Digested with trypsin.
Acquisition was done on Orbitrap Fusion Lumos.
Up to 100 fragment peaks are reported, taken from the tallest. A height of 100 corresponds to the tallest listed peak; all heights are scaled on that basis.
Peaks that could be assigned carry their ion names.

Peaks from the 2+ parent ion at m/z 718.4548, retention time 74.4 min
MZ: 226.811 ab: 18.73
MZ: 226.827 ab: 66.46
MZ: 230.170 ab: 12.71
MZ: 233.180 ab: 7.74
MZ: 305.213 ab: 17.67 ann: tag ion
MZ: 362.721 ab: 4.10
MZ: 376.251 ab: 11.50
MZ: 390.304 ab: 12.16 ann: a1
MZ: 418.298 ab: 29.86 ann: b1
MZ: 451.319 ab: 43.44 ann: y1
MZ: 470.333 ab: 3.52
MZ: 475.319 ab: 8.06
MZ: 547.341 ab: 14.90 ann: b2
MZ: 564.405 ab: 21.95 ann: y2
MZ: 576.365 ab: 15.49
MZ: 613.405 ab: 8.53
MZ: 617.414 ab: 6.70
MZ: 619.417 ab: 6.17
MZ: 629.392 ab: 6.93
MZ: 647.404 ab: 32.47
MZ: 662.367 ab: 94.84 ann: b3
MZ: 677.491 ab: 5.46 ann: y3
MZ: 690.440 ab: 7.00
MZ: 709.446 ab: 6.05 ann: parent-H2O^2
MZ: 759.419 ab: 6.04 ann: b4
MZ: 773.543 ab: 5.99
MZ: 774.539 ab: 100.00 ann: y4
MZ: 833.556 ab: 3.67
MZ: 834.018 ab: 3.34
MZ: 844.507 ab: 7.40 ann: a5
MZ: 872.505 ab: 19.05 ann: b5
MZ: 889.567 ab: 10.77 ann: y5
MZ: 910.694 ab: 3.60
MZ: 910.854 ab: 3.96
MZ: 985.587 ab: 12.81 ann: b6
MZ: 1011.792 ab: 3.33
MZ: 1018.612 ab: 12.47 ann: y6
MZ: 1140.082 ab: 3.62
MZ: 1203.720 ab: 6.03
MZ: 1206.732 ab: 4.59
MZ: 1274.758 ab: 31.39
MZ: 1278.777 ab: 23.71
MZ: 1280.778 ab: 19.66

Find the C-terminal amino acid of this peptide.
K, lysine.

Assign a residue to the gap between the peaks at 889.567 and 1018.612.
The observed gap, 129.045, agrees with the residue mass of glutamate (E), 129.043.

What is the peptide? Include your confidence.
(tmtpro)-IEDPLLK(tmtpro)
Reliability: 99%